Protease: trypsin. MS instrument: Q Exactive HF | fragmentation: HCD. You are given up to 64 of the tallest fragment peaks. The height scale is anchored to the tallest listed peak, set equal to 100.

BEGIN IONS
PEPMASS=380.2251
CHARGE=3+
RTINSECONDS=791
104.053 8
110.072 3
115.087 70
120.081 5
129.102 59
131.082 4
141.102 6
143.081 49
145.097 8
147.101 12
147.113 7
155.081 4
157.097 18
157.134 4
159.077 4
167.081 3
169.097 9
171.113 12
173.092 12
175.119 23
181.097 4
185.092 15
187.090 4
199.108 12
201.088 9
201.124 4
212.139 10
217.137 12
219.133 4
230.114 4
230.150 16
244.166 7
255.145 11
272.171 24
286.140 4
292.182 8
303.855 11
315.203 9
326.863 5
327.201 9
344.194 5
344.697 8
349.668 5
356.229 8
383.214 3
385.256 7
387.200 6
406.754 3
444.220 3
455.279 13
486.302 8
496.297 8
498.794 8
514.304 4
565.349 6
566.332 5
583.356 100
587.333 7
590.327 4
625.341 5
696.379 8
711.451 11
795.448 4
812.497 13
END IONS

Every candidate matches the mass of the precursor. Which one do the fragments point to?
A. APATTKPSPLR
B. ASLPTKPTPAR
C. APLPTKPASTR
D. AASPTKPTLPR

AASPTKPTLPR, option D. A count of matched b and y ions gives 3 for A, 2 for B, 2 for C and 14 for D.

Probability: 99%
Marked peaks:
- a2, 115.087
- int AS-CO, 131.082
- b2, 143.081
- int SP-CO, 157.097
- int AS, 159.077
- int SP-H2O, 167.081
- int PT-CO, 171.113
- y1, 175.119
- int PT-H2O, 181.097
- int SP, 185.092
- int PT, 199.108
- int TK-H2O, 212.139
- b3, 230.114
- int TK, 230.150
- y2-NH3, 255.145
- y2, 272.171
- int SPT, 286.140
- y5 2+, 292.182
- y8 3+, 303.855
- int PTK, 327.201
- y6 2+, 356.229
- y3, 385.256
- y7 2+, 406.754
- y8 2+, 455.279
- y4, 486.302
- y9 2+, 498.794
- y5-H2O, 565.349
- y5-NH3, 566.332
- y5, 583.356
- y6, 711.451
- y7, 812.497